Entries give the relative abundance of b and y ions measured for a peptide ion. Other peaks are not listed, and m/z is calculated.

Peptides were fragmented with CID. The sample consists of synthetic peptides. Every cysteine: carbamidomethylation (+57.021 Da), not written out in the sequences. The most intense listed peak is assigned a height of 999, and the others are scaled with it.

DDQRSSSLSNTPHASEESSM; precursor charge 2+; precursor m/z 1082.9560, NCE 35
453.165 20 y4
515.221 40 b4
545.742 30 b10++
602.253 20 b5
669.240 60 y6
689.285 40 b6
695.301 20 y13++
713.321 100 b13++
740.277 90 y7
748.840 100 b14++
776.317 60 b7
792.356 70 b15++
825.849 70 y16++
856.877 160 b16++
877.336 190 y8
889.401 300 b8
903.900 30 y17++
921.398 370 b17++
964.914 180 b18++
967.929 999 y18++
974.388 979 y9
976.433 130 b9
1008.430 180 b19++
1025.443 609 y19++
1090.476 100 b10
1189.479 80 y11
1191.524 779 b11
1276.511 290 y12
1288.576 30 b12
1389.595 60 y13
1425.635 250 b13
1476.627 60 y14
1496.672 210 b14
1563.659 20 y15
1583.704 20 b15
1650.691 30 y16

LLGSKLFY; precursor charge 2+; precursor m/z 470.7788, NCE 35
182.081 80 y1
227.175 290 b2
329.150 30 y2
371.229 10 b4
380.242 20 b7++
414.237 30 y7++
442.234 20 y3
612.408 20 b6
657.361 20 y5
714.382 999 y6
759.476 150 b7
827.466 50 y7

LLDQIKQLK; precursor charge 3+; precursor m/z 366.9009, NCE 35
227.175 90 b2
342.202 10 b3
379.250 40 y6++
436.764 999 y7++
493.306 859 y8++

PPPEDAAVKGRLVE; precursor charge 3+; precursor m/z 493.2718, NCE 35
195.113 32 b2
351.219 64 y6++
400.753 48 y7++
421.208 16 b4
436.272 32 y8++
453.240 16 b9++
471.790 500 y9++
481.751 64 b10++
529.304 48 y10++
536.235 226 b5
573.336 226 y5
593.825 32 y11++
607.272 32 b6
616.343 32 b12++
642.351 999 y12++
665.878 113 b13++
678.309 64 b7
690.878 516 y13++
701.430 129 y6
777.378 64 b8
800.499 32 y7

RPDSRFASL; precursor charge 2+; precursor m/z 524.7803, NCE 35
219.134 50 y2
254.161 210 b2
297.174 10 y5++
306.664 110 b5++
369.188 569 b3
380.198 40 b6++
415.717 120 b7++
437.239 30 y4
446.730 60 y8++
456.220 20 b4
459.233 210 b8++
593.341 10 y5
612.321 20 b5
680.373 999 y6
795.400 210 y7
892.452 170 y8

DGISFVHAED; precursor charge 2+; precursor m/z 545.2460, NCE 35
173.056 10 b2
286.140 210 b3
334.124 20 y3
373.172 70 b4
402.680 30 y7++
414.206 30 b8++
459.222 100 y8++
471.183 140 y4
478.727 150 b9++
487.733 50 y9++
520.240 80 b5
570.252 190 y5
619.309 60 b6
717.320 190 y6
756.367 30 b7
804.352 999 y7
827.405 30 b8
917.436 20 y8
956.447 130 b9

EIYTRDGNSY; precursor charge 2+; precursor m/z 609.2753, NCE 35
182.081 250 y1
243.134 222 b2
269.113 555 y2
383.156 55 y3
389.690 55 b6++
406.197 83 b3
440.178 55 y4
488.212 749 y8++
507.245 55 b4
518.738 472 b9++
544.754 55 y9++
555.205 333 y5
663.346 222 b5
711.306 444 y6
778.373 55 b6
812.353 721 y7
835.394 55 b7
949.437 222 b8
975.417 999 y8
1036.469 139 b9

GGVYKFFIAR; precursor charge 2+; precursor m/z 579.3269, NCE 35
175.119 20 y1
214.119 60 b3
246.156 50 y2
359.240 60 y3
377.182 70 b4
391.240 60 y6++
456.753 10 b8++
472.771 260 y7++
492.271 20 b9++
505.277 70 b5
506.309 340 y4
522.305 80 y8++
550.816 160 y9++
652.345 110 b6
653.377 999 y5
781.472 380 y6
799.414 50 b7
912.498 40 b8
944.535 160 y7
983.535 50 b9

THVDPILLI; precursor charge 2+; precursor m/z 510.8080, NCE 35
227.108 10 b4++
245.186 90 y2
358.270 20 y3
388.719 70 b7++
445.261 999 b8++
663.346 40 b6
776.430 250 b7
889.514 90 b8

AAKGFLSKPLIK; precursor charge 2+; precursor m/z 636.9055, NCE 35
260.197 70 y2
271.176 40 b3
328.198 130 b4
343.234 20 y6++
373.281 30 y3
399.776 10 y7++
402.242 20 b8++
450.769 20 b9++
470.334 509 y4
473.310 20 y8++
475.266 300 b5
501.821 180 y9++
507.311 60 b10++
563.853 290 b11++
565.868 649 y10++
588.350 450 b6
598.429 190 y5
601.387 220 y11++
675.382 170 b7
685.461 579 y6
798.545 569 y7
803.477 350 b8
900.530 30 b9
945.613 280 y8
1002.635 999 y9
1013.614 130 b10
1126.698 400 b11
1130.730 30 y10

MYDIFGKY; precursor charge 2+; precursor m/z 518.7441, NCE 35
182.081 230 y1
295.111 310 b2
310.176 110 y2
367.198 250 y3
371.692 10 y6++
410.138 420 b3
428.207 150 b7++
453.224 20 y7++
514.266 30 y4
523.222 10 b4
627.350 210 y5
670.291 180 b5
727.312 50 b6
742.377 999 y6
855.407 270 b7
905.440 290 y7

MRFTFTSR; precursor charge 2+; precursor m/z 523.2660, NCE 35
175.119 233 y1
262.151 67 y2
288.149 216 b2
306.161 33 y5++
342.170 50 b5++
363.199 100 y3
392.694 67 b6++
435.217 83 b3
436.210 100 b7++
457.746 117 y7++
510.267 283 y4
536.265 100 b4
611.315 316 y5
683.333 216 b5
758.383 999 y6
784.381 216 b6
871.413 266 b7